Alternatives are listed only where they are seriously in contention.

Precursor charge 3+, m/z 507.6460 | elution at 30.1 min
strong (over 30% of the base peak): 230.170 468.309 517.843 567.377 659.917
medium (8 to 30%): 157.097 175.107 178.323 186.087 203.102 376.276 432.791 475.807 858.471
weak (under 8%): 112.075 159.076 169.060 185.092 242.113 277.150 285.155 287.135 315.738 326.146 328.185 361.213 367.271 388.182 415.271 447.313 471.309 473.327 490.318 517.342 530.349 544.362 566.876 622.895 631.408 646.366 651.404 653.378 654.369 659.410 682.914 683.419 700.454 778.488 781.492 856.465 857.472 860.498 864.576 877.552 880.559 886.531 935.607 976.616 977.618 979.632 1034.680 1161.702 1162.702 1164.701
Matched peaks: 376.276 (y1 +K(+229.16)), 367.271 (y2^2 +K(+229.16)), 864.576 (y3 +M), 432.791 (y3^2), 935.607 (y4 +A), 468.309 (y4^2), 1034.680 (y5 +V), 517.843 (y5^2), 567.377 (y6^2 +V), 631.408 (y7^2 +Q), 659.917 (y8^2 +G), 203.102 (b2 +TT), 388.182 (b4 +GQ), 622.895 (y7-17^2), 651.404 (y8-17^2), 185.092 (b2-18), 242.113 (b3-18), 175.107 (a2), 159.076 (internal TG), 186.087 (internal GQ), 285.155 (internal GQV), 287.135 (internal TGQ), 659.410 (internal VAMK(+229.16)), 230.170 (tag ion)
Plausible peptides: {"TTGQVVAMK(+229.16)K(+229.16)": "99%"}
Chemical formula: C61[13C]8H123N15[15N]2O18S
Theoretical neutral mass: 1519.9162 Da
Mass error: -0.0 ppm
Intensity explained: 68%
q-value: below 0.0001
Taxon: Homo sapiens
Order taken from the database: none

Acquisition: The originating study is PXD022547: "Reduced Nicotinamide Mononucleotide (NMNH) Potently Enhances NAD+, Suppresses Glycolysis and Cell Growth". The specimen is from Homo sapiens. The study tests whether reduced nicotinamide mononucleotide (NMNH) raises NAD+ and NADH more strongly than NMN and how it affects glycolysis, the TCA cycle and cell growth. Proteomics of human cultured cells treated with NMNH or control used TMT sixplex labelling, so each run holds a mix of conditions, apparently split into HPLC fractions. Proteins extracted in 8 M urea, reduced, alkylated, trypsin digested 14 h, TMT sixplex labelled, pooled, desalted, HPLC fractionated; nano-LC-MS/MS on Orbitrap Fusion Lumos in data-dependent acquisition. The sample: material: cultured cells. Enzymatic digestion was performed using trypsin. Fragmentation was carried out by HCD, with Orbitrap Fusion Lumos as the instrument.